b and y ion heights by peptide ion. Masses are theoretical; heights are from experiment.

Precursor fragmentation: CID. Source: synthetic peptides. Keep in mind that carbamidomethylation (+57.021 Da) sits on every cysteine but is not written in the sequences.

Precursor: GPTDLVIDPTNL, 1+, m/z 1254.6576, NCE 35
371.156 = 3.0% b4 / 444.245 = 18.0% y4 / 484.240 = 7.0% b5 / 559.272 = 12.0% y5 / 583.309 = 24.0% b6 / 672.356 = 14.0% y6
696.393 = 39.0% b7 / 771.425 = 8.0% y7 / 811.420 = 100.0% b8 / 884.509 = 8.0% y8 / 908.472 = 4.0% b9 / 1009.520 = 22.0% b10
1100.583 = 3.0% y10 / 1123.563 = 30.0% b11

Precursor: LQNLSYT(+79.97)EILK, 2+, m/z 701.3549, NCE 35
242.150 = 44.0% b2 / 260.197 = 16.0% y2 / 342.172 = 3.0% y5 2+ / 356.193 = 40.0% b3 / 373.281 = 13.0% y3 / 423.704 = 4.0% y6 2+
467.220 = 2.0% y7 2+ / 469.277 = 41.0% b4 / 502.324 = 8.0% y4 / 556.309 = 16.0% b5 / 580.784 = 26.0% y9 2+ / 644.813 = 32.0% y10 2+
683.338 = 88.0% y5 / 719.372 = 5.0% b6 / 846.401 = 32.0% y6 / 900.386 = 4.0% b7 / 933.433 = 100.0% y7 / 1029.429 = 4.0% b8
1046.517 = 28.0% y8 / 1142.513 = 19.0% b9 / 1160.560 = 90.0% y9 / 1255.597 = 18.0% b10

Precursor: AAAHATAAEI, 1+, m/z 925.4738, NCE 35
351.178 = 4.0% b4 / 422.215 = 13.0% b5 / 523.262 = 10.0% b6 / 594.299 = 26.0% b7 / 665.337 = 54.0% b8 / 712.362 = 8.0% y7
783.400 = 6.0% y8 / 794.379 = 100.0% b9

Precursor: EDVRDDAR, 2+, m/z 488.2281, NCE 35
175.119 = 4.0% y1 / 246.156 = 81.0% y2 / 361.183 = 3.0% y3 / 366.193 = 100.0% y6 2+ / 423.707 = 5.0% y7 2+ / 476.210 = 6.0% y4
615.273 = 4.0% b5 / 632.311 = 2.0% y5 / 730.300 = 74.0% b6 / 731.379 = 22.0% y6 / 801.337 = 2.0% b7

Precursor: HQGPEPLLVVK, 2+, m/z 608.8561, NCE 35
246.181 = 8.0% y2 / 266.125 = 26.0% b2 / 286.213 = 2.0% y5 2+ / 323.146 = 4.0% b3 / 345.250 = 7.0% y3 / 380.193 = 5.0% b7 2+
399.260 = 6.0% y7 2+ / 420.199 = 6.0% b4 / 436.735 = 9.0% b8 2+ / 447.787 = 7.0% y8 2+ / 458.334 = 6.0% y4 / 476.297 = 6.0% y9 2+
486.269 = 27.0% b9 2+ / 535.803 = 16.0% b10 2+ / 540.327 = 30.0% y10 2+ / 549.242 = 20.0% b5 / 571.418 = 13.0% y5 / 646.294 = 5.0% b6
668.471 = 26.0% y6 / 759.378 = 6.0% b7 / 797.513 = 6.0% y7 / 872.462 = 16.0% b8 / 894.566 = 19.0% y8 / 951.587 = 100.0% y9
971.531 = 23.0% b9 / 1070.599 = 20.0% b10 / 1079.646 = 8.0% y10

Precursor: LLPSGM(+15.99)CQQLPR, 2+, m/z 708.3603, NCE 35
272.172 = 2.0% y2 / 385.256 = 1.0% y3 / 595.276 = 100.0% y10 2+ / 651.818 = 1.0% y11 2+ / 1005.460 = 1.0% y8 / 1144.549 = 3.0% b10
1189.545 = 4.0% y10

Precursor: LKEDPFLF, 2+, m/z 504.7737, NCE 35
166.086 = 41.0% y1 / 242.186 = 11.0% b2 / 243.632 = 2.0% b4 2+ / 279.170 = 30.0% y2 / 371.229 = 5.0% b3 / 422.234 = 56.0% b7 2+
426.239 = 5.0% y3 / 486.256 = 63.0% b4 / 523.292 = 37.0% y4 / 583.309 = 2.0% b5 / 638.318 = 3.0% y5 / 730.377 = 48.0% b6
767.361 = 11.0% y6 / 843.461 = 100.0% b7 / 895.456 = 2.0% y7